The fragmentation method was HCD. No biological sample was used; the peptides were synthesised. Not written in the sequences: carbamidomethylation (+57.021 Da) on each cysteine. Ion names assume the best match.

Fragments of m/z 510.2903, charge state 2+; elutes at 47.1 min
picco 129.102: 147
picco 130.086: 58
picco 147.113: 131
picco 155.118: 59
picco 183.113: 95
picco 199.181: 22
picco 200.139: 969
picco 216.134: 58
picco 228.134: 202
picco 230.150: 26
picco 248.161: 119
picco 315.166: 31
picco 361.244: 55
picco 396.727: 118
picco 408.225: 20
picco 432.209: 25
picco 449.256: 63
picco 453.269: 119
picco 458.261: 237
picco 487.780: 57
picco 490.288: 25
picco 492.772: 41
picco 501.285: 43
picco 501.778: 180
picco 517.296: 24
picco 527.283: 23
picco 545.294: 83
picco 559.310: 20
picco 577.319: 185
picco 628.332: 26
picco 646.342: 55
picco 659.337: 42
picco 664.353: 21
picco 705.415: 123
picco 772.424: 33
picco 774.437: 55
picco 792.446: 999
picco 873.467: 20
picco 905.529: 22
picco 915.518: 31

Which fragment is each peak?
147.113: y1
248.161: y2
361.244: y3
490.288: y4
577.319: y5
705.415: y6
792.446: y7
396.727: y7(2+)
905.529: y8
453.269: y8(2+)
228.134: b2
315.166: b3
659.337: b6
772.424: b7
873.467: b8
129.102: y1-H2O
130.086: y1-NH3
230.150: y2-H2O
559.310: y5-H2O
774.437: y7-H2O
200.139: a2
501.285: precursor-H2O(2+)
501.778: precursor-NH3(2+)
216.134: SK internal
432.209: SKSE internal
458.261: KSEI internal

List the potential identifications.
NISKSEITK
Est. probability: 0.99

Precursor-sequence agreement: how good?
Against the calculated m/z of 510.2902, the error is +0.2 ppm.

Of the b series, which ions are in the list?
b2, b3, b6, b7 and b8.